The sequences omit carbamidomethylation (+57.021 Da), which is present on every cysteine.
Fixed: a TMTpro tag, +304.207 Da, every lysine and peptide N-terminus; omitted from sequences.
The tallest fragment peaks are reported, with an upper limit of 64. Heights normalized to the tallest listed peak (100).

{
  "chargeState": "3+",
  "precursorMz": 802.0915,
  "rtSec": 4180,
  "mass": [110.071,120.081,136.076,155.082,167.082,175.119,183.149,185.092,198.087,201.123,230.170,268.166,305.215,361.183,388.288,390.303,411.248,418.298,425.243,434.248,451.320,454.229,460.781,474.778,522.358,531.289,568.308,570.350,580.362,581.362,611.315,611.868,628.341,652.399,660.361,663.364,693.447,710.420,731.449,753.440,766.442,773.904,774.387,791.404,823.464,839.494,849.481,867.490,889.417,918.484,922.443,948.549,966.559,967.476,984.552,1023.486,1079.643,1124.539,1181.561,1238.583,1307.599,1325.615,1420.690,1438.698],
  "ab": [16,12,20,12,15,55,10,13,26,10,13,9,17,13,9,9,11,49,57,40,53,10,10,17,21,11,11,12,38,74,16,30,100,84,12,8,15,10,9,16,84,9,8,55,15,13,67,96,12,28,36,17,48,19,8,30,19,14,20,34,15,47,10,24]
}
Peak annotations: y1+ 175.119, y3+ 361.183, y5+ 531.289, y6+ 628.341, y7+ 791.404, y8+ 922.443, y9+ 1023.486, y10+ 1124.539, y11+ 1181.561, y12+ 1238.583, y13+ 1325.615, y14+ 1438.698, b1+ 418.298, b2+ 581.362, b3+ 652.399, b4+ 766.442, b5+ 867.490, b6+ 966.559, b7+ 1079.643, y6-NH3+ 611.315, y13-H2O+ 1307.599, y14-H2O+ 1420.690, b5-H2O+ 849.481, b6-H2O+ 948.549, a1+ 390.303, a5+ 839.494, int. PG 155.082, int. TV 201.123, int. PGI 268.166, int. PGIAD 454.229, immonium Y 136.076, tag ion 305.215
Peptide candidates:
- LYANTVLSGGTTMYPGIADR (99%)
PTMs: only the fixed ones
Formula: C100[13C]7H171N25[15N]2O33S
Calculated monoisotopic mass: 2403.2429 Da
Matched intensity: 66%
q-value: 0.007
Stretches of unproven order: G16-I17, A18-D19

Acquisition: The sample was taken from Homo sapiens. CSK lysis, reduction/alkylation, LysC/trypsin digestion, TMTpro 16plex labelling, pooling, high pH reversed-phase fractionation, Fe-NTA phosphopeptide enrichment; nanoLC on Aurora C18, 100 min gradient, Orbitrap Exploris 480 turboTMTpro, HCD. Recorded for this sample: strain: HEC-50B; material: cells; time: 12 days culture; extract: phosphopeptides (Fe-NTA enrichment); mixed conditions: wild type and MAPK14 knockout, 2D monolayer and 3D spheroid; fraction: 2. Digestion of the proteins employed trypsin. Recorded with HCD fragmentation (instrument: Orbitrap Exploris 480).